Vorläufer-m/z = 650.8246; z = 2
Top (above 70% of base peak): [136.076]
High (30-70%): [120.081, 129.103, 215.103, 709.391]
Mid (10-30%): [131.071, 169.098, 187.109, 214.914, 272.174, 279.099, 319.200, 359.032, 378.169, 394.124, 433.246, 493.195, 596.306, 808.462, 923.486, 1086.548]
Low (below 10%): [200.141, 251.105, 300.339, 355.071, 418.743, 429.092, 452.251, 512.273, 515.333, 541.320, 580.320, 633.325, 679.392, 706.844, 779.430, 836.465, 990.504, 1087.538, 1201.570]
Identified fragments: y3 (319.20), y4 (433.25), y5 (596.31), y6 (709.39), y7 (808.46), y8 (923.49), y9 (1086.55), y10 (1201.57), b2 (215.10), b3 (378.17), b4 (493.20), y1-H2O (129.10), y2-H2O (200.14), a2 (187.11), int(DY-CO) (251.11), int(DY) (279.10), int(DYD) (394.12), Y immonium (136.08)
Hits:
1) VDYDVLYNTAK	0.99
Modified residues: none; Chemical formula: C59H89N13O20; Error: -0.0 ppm; Organism: Plasmodium falciparum; Observed mass: 1299.635 Da; Stretches of unproven order: T9-K11

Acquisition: The material is from Plasmodium falciparum 3D7. The sample: strain: 3D7. Protein digestion was performed with trypsin. Fragmentation by HCD; spectra measured on Q Exactive HF-X.